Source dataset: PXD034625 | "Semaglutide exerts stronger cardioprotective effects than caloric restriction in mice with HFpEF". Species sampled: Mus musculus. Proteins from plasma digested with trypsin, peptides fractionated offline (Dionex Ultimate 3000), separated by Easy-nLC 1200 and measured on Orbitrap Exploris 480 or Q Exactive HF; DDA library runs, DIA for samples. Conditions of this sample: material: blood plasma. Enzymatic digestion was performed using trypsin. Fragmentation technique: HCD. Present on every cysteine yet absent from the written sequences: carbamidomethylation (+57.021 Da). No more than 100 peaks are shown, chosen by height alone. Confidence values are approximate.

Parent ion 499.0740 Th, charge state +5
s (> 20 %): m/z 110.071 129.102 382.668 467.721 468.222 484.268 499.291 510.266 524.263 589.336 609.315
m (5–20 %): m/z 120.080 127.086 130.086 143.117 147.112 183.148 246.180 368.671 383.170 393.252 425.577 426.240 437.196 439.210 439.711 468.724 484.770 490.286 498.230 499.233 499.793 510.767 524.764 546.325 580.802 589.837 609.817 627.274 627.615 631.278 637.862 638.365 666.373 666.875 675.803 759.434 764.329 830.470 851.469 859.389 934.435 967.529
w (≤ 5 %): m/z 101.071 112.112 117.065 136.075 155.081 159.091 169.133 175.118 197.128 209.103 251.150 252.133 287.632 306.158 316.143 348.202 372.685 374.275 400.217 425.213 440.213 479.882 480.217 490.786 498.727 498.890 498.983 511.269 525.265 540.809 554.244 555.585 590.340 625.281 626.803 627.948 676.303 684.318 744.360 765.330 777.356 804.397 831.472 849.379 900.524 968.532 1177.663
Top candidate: (+26)-RAEDEHLGILGPPIHANVGDKVK, moderate
Observed mass: 2490.334 Da
Peak identities: 110.071 imm(H), 127.086 GP-CO internal, 129.102 y1-H2O, 130.086 y1-NH3, 147.112 y1, 155.081 GP internal, 209.103 HA internal, 246.180 y2, 251.150 HL internal, 252.133 GPP internal, 348.202 PIH internal, 374.275 y3, 382.668 b6++, 383.170 b6++ isotope, 400.217 VGDK internal, 425.577 y12+++, 439.210 b7++, 439.711 b7++ isotope, 440.213 b7++ 2nd isotope, 467.721 b8++, 468.222 b8++ isotope, 468.724 b8++ 2nd isotope, 484.268 y9++, 484.770 y9++ isotope, 524.263 b9++, 524.764 b9++ isotope, 525.265 b9++ 2nd isotope, 540.809 y10++, 546.325 y5, 580.802 b10++, 589.336 y11++, 589.837 y11++ isotope, 590.340 y11++ 2nd isotope, 609.315 b11++, 609.817 b11++ isotope, 627.274 b5, 637.862 y12++, 638.365 y12++ isotope, 666.373 y13++, 666.875 y13++ isotope, 759.434 y7, 764.329 b6, 765.330 b6 isotope, 830.470 y8, 831.472 y8 isotope, 934.435 b8, 967.529 y9, 968.532 y9 isotope, 1177.663 y11